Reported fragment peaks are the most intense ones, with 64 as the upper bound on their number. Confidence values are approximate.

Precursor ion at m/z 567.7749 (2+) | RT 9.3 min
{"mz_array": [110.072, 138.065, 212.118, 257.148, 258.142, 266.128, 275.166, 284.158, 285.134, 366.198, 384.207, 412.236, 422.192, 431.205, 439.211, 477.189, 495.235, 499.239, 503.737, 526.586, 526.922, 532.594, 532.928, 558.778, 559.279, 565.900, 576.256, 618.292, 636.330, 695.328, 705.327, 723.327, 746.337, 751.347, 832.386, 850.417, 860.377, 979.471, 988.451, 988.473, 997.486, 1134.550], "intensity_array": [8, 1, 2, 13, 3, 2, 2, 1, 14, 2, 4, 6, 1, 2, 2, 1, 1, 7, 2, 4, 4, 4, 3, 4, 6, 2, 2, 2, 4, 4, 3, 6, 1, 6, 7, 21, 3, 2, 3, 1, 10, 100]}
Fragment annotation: 412.236 [y(3)+] | 636.330 [y(5)+] | 751.347 [y(6)+] | 850.417 [y(7)+] | 997.486 [y(8)+] | 285.134 [b(2)+] | 384.207 [b(3)+] | 499.239 [b(4)+] | 723.327 [b(6)+] | 860.377 [b(7)+] | 988.451 [b(8)+] | 258.142 [y(2)-NH3+] | 979.471 [y(8)-H2O+] | 366.198 [b(3)-H2O+] | 705.327 [b(6)-H2O+] | 695.328 [a(6)+] | 832.386 [a(7)+] | 558.778 [prec-H2O++] | 1134.550 [prec+] | 477.189 [int(DSHH)] | 110.072 [immonium H]
Matches:
- HFVDSHHQK: high, 99%
PTMs: none | Matched intensity: 79% | Observed mass: 1133.535 Da

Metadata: Proteins were digested with trypsin.